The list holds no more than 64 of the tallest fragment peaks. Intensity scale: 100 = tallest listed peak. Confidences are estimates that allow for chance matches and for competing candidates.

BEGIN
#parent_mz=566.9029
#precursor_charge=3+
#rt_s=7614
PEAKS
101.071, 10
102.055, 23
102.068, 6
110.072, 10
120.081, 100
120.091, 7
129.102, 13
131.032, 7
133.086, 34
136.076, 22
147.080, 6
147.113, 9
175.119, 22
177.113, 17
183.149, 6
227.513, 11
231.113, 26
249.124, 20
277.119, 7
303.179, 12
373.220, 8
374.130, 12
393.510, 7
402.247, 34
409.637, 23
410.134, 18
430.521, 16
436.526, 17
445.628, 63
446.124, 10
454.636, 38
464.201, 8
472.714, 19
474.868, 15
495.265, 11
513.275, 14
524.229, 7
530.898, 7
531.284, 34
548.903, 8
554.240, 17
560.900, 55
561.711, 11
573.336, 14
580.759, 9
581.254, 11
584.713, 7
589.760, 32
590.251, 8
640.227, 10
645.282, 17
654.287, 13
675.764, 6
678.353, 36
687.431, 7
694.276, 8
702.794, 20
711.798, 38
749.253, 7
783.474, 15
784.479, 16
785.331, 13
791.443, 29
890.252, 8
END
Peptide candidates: {"EFDEAYDLFEVQR + a calcium ion in place of two protons (+37.947 Da) (site open)": "probable"}
Neutral mass: 1697.687 Da
Peak annotations: 120.08 immonium F; 560.90 precursor-18^3; 711.80 y11^2; 678.35 y5; 402.25 y3; 531.28 y4; 589.76 y9^2; 791.44 y6; 102.06 a1; 175.12 y1; 136.08 immonium Y; 702.79 y11-18^2; 249.12 a2; 472.71 y7^2; 645.28 y10-18^2; 436.53 y10^3; 554.24 y8^2; 474.87 y11^3; 513.28 y4-18; 654.29 y10^2; 785.33 y12^2; 303.18 y2; 374.13 b3-18; 581.25 y9-17^2; 101.07 immonium Q; 580.76 y9-18^2; 464.20 y7-17^2; 890.25 b7-18; 277.12 b2

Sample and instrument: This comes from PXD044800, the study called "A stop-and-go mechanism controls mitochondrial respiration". Species of origin: Saccharomyces cerevisiae. Sample details: material: mitochondria. For digestion, trypsin was used. The experiment used Orbitrap Exploris 480 as its mass spectrometer.